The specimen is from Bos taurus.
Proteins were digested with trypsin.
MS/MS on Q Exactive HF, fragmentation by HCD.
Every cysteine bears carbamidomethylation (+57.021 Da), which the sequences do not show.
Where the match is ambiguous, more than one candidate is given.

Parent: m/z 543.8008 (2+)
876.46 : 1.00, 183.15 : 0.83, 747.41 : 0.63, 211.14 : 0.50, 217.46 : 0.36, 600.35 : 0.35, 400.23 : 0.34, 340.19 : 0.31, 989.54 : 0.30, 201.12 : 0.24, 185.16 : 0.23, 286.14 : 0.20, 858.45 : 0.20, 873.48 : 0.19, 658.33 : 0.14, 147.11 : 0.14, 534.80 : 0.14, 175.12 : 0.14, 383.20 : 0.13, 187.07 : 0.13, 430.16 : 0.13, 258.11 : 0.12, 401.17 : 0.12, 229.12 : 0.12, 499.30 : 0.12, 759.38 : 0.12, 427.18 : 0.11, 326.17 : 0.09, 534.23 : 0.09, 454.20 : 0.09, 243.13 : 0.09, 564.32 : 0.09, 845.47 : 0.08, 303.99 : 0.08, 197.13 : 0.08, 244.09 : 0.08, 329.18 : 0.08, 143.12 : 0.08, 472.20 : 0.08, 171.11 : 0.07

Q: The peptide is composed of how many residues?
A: Number of residues: 9.

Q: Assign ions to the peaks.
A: 876.46 is y7, 183.15 is a2, 747.41 is y6, 211.14 is b2, 600.35 is y5, 400.23 is y3, 340.19 is b3, 989.54 is y8, 201.12 is internal TV, 858.45 is y7-H2O, 175.12 is y1, 383.20 is y3-NH3, 499.30 is y4, 243.13 is internal LE, 197.13 is internal VP

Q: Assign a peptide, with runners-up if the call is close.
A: PLEFTVPQR 0.99

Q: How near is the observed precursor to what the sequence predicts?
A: Against the calculated m/z of 543.8007, the error is +0.1 ppm.

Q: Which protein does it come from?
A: Thioredoxin reductase 2, mitochondrial (TXNRD2, Q9N2I8), residues 420 to 428.

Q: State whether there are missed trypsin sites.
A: Zero.